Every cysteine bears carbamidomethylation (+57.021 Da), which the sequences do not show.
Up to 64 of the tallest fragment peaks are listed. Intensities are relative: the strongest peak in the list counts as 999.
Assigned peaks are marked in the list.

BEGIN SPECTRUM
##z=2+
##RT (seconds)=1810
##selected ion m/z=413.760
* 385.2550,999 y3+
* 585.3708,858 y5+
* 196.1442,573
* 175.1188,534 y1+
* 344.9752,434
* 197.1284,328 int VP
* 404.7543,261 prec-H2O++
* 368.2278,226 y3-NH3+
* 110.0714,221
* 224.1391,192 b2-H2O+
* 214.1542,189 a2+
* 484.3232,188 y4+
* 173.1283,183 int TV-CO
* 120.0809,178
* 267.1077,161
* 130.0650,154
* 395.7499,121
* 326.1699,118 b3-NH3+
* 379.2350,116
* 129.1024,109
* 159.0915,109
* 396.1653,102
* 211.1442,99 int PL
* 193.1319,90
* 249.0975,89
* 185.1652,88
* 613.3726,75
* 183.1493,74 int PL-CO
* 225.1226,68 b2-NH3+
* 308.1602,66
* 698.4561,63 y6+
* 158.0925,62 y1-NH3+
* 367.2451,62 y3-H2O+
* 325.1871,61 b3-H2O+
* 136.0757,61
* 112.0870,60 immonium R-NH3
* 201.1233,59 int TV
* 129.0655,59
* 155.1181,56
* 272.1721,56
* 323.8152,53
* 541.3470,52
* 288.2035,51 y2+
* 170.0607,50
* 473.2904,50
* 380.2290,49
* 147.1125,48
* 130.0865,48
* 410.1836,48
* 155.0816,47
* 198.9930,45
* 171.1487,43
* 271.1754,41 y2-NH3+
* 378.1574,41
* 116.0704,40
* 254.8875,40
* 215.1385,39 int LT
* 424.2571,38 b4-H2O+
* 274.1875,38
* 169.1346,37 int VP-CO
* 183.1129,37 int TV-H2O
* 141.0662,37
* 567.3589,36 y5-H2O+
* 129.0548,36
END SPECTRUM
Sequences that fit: {"QLTVPLR": "99%"}
Modifications: none
Elemental formula: C37H67N11O10
Theoretical neutral mass: 825.5072 Da
Matched intensity: 57%
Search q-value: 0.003
Order not fixed by the main ion series: none

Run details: Proteolysis: trypsin. Tandem mass spectra were obtained on Q Exactive by means of HCD fragmentation.